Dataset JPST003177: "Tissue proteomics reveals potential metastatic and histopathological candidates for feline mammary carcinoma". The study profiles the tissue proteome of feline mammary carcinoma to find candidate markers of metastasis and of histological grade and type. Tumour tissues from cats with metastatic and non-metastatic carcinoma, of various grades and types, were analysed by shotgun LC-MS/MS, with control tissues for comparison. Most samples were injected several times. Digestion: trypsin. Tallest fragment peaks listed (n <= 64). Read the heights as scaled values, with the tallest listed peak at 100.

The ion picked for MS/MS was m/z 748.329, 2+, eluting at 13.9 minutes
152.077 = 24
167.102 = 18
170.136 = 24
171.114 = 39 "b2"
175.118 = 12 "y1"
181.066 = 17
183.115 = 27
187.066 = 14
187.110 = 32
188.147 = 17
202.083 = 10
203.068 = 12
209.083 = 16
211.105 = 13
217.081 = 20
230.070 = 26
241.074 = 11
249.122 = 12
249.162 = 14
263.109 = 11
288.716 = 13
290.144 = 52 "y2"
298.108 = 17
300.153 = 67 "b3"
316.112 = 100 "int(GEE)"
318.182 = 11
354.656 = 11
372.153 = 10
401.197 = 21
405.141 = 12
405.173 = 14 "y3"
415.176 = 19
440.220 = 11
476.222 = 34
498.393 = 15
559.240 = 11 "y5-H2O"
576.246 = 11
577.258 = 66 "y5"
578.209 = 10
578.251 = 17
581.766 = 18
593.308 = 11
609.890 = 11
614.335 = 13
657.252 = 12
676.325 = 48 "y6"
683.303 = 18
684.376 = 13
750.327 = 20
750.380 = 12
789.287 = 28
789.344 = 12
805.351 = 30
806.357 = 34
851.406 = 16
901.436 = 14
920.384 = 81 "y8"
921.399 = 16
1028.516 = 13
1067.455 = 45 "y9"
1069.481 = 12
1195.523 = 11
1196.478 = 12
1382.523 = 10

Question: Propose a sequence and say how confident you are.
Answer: LGEEFDEVTADDR
Chance of being right: 99%